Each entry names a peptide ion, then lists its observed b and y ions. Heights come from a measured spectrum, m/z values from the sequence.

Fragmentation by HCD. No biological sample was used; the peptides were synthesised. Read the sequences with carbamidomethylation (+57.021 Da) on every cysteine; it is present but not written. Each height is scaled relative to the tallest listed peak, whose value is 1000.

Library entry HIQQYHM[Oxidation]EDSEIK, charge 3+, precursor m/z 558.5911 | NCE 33
147.113:1000 y1
260.197:880 y2
251.150:630 b2
707.788:410 b11++
670.331:280 b5
476.271:250 y4
599.751:250 b9++
507.267:210 b4
643.267:200 b10++
720.341:200 y6
768.854:190 y12++
867.376:180 y7
404.198:170 b6++
542.237:130 b8++
379.209:120 b3
807.390:120 b6
591.298:110 y5
712.312:70 y11++
1004.435:70 y8
477.716:60 b7++

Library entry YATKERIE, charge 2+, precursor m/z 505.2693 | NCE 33
775.431:1000 y6
388.219:530 y6++
546.288:500 y4
674.383:440 y5
235.108:310 b2
846.468:310 y7
423.738:240 y7++
375.201:100 b6++
417.246:100 y3
337.695:90 y5++

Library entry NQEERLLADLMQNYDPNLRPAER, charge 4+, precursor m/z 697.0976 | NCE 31
476.770:1000 y8++
736.866:460 y12++
672.836:430 y11++
802.386:270 y13++
1069.527:270 b9
535.267:210 b9++
615.815:130 y10++
243.109:120 b2
1182.611:120 b10
848.427:110 y21+++
175.119:70 y1
883.463:70 b7
534.283:60 y9++
770.379:60 b6
916.441:60 y15++
954.500:60 b8
1313.652:50 b11
428.243:40 y7++
442.235:40 b7++
472.251:40 y4
951.960:40 y16++
385.693:30 b6++
805.413:30 y20+++
858.928:30 y14++
859.912:30 b14++
372.151:20 b3

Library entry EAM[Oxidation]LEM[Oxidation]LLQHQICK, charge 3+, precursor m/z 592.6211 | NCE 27
714.871:1000 y11++
658.328:790 y10++
593.807:410 y9++
788.388:190 y12++
307.143:110 y2
685.345:110 y5
463.747:90 y7++
147.113:70 y1
348.122:60 b3
520.289:60 y8++
813.404:60 y6
823.907:50 y13++
201.087:40 b2
343.176:40 y5++
548.286:40 y4
926.488:40 y7
420.228:20 y3
1039.572:20 y8

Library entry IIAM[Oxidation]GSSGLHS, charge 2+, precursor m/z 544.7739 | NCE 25
862.372:1000 y9
431.690:720 y9++
227.175:620 b2
644.300:310 y7
488.232:230 y10++
791.335:190 y8
298.213:160 b3
396.171:90 y8++
445.248:80 b4
243.109:70 y2
492.253:70 b10++
975.456:60 y10
500.246:50 y5
587.278:50 y6
413.214:30 y4
502.269:10 b5
846.439:10 b9